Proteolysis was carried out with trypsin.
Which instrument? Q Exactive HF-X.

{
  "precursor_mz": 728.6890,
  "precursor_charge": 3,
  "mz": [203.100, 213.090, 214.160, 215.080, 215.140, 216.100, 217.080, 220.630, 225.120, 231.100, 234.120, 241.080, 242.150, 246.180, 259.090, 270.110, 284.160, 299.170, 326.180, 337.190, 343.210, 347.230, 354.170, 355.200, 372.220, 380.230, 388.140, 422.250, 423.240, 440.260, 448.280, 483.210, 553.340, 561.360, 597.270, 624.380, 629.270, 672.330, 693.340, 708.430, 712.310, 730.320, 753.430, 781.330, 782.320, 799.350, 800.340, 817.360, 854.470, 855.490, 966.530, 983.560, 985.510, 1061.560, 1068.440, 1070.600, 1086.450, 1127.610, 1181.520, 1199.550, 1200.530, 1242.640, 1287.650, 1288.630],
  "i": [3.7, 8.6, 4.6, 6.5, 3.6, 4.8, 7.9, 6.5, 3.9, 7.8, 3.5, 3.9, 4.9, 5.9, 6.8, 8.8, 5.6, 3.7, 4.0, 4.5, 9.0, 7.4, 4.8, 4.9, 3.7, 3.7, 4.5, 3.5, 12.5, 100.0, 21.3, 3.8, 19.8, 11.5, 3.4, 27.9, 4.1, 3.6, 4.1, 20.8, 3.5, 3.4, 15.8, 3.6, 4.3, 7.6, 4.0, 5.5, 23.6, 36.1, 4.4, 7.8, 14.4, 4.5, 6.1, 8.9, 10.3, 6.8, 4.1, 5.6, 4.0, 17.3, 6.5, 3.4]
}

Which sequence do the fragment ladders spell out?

In neutral form, the 3+ precursor at m/z 728.6890 has a mass of 2183.045 Da.

Take water plus a proton (19.018) as the start and read the y series from the C-terminus:
y 343.210: +324.192 = unidentified residues
y 440.260: +97.050 = P
y 553.340: +113.080 = L/I
y 624.380: +71.040 = A
y 753.430: +129.050 = E
y 854.470: +101.040 = T
y 985.510: +131.040 = M
Beyond the last y ion, up to the whole peptide (MH+): 1198.54 = unidentified residues

Stepping through the b ions from the N-terminus, beginning from a proton (1.007):
b2 242.150: +241.143 = a gap that may be L/I + Q (this step gives no order)
b 629.270: +387.120 = unidentified residues
b 730.320: +101.050 = T
b 817.360: +87.040 = S
b 1086.450: +269.090 = unidentified residues
b 1199.550: +113.100 = L/I

Reading, N- to C-terminus: <gap 241.143><gap 387.120>TS<gap 269.090>LMTEALP<gap 324.192> (unresolved stretches are given as masses). Mass does not tell L from I, so L stands for either.

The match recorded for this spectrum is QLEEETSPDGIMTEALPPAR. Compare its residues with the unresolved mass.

- QL: calculated 241.143, observed 241.143
- EEE: calculated 387.128, observed 387.120
- PDG: calculated 269.101, observed 269.090
- PAR: calculated 324.191, observed 324.192
Whole peptide: calculated 2183.042 Da, measured 2183.045.

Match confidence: 99%
Fragment matches: [(440.260, "y(4)+"), (624.380, "y(6)+"), (854.470, "y(8)+"), (553.340, "y(5)+"), (753.430, "y(7)+"), (985.510, "y(9)+"), (423.240, "y(4)-NH3+"), (1086.450, "b(10)+"), (343.210, "y(3)+"), (270.110, "internal PDG"), (799.350, "b(7)-H2O+"), (259.090, "internal EE"), (1068.440, "b(10)-H2O+"), (1199.550, "b(11)+"), (817.360, "b(7)+"), (242.150, "b(2)+"), (354.170, "b(3)-NH3+"), (1181.520, "b(11)-H2O+"), (629.270, "b(5)+"), (326.180, "y(3)-NH3+"), (800.340, "b(7)-NH3+"), (241.080, "internal EE-H2O"), (225.120, "b(2)-NH3+"), (483.210, "b(4)-NH3+"), (712.310, "b(6)-H2O+"), (422.250, "y(4)-H2O+"), (730.320, "b(6)+")]